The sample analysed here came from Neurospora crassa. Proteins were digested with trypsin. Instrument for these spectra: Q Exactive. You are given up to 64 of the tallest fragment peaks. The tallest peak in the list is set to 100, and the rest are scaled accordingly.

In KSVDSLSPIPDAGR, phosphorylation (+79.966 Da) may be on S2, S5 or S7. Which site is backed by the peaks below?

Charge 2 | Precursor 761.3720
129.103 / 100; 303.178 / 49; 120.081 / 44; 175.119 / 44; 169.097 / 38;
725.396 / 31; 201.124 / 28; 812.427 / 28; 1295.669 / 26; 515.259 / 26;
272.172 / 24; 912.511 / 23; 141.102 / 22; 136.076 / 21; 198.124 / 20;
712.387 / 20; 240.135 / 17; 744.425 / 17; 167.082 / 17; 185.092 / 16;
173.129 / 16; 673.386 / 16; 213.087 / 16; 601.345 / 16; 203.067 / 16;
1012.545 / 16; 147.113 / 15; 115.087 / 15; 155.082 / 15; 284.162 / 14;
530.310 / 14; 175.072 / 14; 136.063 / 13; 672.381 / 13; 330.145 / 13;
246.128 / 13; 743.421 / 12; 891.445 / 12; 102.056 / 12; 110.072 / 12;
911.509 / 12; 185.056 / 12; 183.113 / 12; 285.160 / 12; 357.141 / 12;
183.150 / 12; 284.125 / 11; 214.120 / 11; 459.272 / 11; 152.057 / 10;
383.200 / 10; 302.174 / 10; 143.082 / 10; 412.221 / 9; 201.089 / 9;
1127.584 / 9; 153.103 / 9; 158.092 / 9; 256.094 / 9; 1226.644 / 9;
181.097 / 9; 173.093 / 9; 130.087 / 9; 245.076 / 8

The modification must be on S2, not on S5, to fit y10 at 1012.545 and y12 at 1226.644. The modification must be on S2, not on S7, to fit y8 at 812.427, y10 at 1012.545 and y12 at 1226.644. The peptide is KS(+79.97)VDSLSPIPDAGR; the site is S2.

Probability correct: 99%
What each peak is: {"158.092": "y1-NH3", "175.119": "y1", "198.124": "b2-H3PO4", "284.125": "int PDA", "303.178": "y3", "412.221": "b4-H3PO4", "515.259": "y5", "712.387": "precursor-H3PO4++", "725.396": "y7", "812.427": "y8", "1012.545": "y10", "1226.644": "y12", "1295.669": "y13-H3PO4"}